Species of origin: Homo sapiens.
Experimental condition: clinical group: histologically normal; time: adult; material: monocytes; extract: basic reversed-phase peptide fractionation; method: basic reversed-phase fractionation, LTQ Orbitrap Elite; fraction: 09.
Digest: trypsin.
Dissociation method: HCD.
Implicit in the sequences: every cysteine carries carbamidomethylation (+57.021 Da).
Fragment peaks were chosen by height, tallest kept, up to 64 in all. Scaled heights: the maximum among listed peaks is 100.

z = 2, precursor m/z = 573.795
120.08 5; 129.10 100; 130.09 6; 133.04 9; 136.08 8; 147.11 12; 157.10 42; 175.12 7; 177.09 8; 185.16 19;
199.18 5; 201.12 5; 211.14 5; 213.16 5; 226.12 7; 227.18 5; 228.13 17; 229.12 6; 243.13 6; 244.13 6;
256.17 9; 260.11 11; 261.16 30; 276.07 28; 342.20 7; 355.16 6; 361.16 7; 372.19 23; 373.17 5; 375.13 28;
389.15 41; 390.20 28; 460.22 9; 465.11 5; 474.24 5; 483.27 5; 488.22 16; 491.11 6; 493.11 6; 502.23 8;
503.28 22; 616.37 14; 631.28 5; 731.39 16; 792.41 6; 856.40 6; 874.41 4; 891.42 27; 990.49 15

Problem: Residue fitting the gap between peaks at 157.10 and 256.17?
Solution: That is a gap of 99.07, so it matches valine (V) (residue mass 99.07).

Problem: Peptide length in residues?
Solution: It has 9 residues.

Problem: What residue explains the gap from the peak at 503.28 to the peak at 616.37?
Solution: The separation is 113.09, consistent with leucine or isoleucine (L/I) at residue mass 113.08.

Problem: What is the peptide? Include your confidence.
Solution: [Carbamyl]-IVCDLIENK (0.99)

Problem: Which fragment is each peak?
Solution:
ion	m/z
y1	147.11
y2	261.16
y3	390.20
y4	503.28
y5	616.37
y6	731.39
y7	891.42
y8	990.49
b1	157.10
b2	256.17
y1-NH3	130.09
y2-NH3	244.13
y3-H2O	372.19
y3-NH3	373.17
y7-NH3	874.41
a1	129.10
LI-CO internal	199.18
DL-CO internal	201.12
LI internal	227.18
DL internal	229.12
IE internal	243.13
VC internal	260.11
CD internal	276.07
DLI internal	342.20
VCD internal	375.13
CDL internal	389.15
VCDL internal	488.22
CDLI internal	502.23
immonium C(cam)	133.04

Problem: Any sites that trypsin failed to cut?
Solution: Zero.

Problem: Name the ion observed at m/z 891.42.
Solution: mz=891.42; ion=y7; description=the last 7 residues (CDLIENK), charge 1+